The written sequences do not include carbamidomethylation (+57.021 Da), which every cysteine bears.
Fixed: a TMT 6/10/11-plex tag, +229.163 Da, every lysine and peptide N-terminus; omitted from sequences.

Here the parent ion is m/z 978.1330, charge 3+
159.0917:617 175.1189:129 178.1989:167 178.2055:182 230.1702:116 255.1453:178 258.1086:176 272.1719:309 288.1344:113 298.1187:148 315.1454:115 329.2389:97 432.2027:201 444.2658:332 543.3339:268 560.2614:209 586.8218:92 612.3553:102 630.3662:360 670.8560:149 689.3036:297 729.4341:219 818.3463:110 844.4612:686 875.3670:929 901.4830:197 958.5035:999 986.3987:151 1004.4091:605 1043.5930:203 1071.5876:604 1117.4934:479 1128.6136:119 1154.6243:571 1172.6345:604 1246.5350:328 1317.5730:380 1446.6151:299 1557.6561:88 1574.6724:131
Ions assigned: 159.0917 imm. W, 175.1189 y1, 230.1702 tag ion, 255.1453 y2-NH3, 258.1086 internal QE, 272.1719 y2, 288.1344 internal TW, 315.1454 internal WQ, 329.2389 b1, 432.2027 y3, 444.2658 b2, 543.3339 b3, 560.2614 y4, 612.3553 b4-H2O, 630.3662 b4, 689.3036 y5, 729.4341 b5, 818.3463 y6, 844.4612 b6, 875.3670 y7, 901.4830 b7, 958.5035 b8, 986.3987 y8-H2O, 1004.4091 y8, 1043.5930 a9, 1071.5876 b9, 1117.4934 y9, 1154.6243 b10-H2O, 1172.6345 b10, 1246.5350 y10, 1317.5730 y11, 1446.6151 y12, 1557.6561 y13-NH3, 1574.6724 y13
Putative IDs:
- VDVSVDGGLTWQEAELEGEEQCPR	99%
Theoretical neutral mass: 2931.3759 Da
Precursor error: +0.4 ppm
Bond coverage: 23 of 23
From protein: Sulfite oxidase, mitochondrial (Suox, Q8R086)
Location: 461-484
Species: Mus musculus
Precursor neutral mass: 2931.377 Da
Residues the ladder does not order: none

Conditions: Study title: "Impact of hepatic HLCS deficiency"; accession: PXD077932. Sample from Mus musculus. Sample conditions: run type: fraction series; material: liver; genotype: Hlcs floxed; time: 24 h fasted; tmt mix: eGFP-injected control and iCre-injected Hlcs liver knockout; fraction: 20. Cleaved with trypsin. The mass spectrometer used was Orbitrap Fusion Lumos, with HCD as the fragmentation method.